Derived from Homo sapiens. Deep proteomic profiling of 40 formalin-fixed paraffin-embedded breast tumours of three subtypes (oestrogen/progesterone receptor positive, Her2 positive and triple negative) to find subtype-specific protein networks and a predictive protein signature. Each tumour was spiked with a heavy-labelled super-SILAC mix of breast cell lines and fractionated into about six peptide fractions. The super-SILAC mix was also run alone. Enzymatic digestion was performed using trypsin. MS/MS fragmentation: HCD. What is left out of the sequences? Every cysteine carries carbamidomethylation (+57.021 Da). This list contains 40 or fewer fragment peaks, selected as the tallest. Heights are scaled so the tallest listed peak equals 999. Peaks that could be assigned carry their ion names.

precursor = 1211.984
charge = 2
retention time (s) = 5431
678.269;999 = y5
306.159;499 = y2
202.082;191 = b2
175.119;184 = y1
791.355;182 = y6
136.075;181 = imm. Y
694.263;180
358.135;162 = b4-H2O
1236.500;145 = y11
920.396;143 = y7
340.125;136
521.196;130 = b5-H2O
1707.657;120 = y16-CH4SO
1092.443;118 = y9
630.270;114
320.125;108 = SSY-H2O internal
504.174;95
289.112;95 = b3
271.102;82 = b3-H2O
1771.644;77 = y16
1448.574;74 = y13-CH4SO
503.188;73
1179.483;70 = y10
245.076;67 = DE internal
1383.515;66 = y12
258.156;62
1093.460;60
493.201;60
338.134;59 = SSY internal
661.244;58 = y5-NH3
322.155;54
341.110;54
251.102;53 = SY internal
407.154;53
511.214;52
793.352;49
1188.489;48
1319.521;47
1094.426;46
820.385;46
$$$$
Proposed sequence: SNSSYLGSDEM[Oxidation]GSGDELPCDMR
Reliability: firm
Mods: oxidation on M11 | Elemental formula: C94H147N27O42S3 | Monoisotopic mass: 2421.9359 Da | Intensity explained: 76% | Neutral mass: 2421.953 Da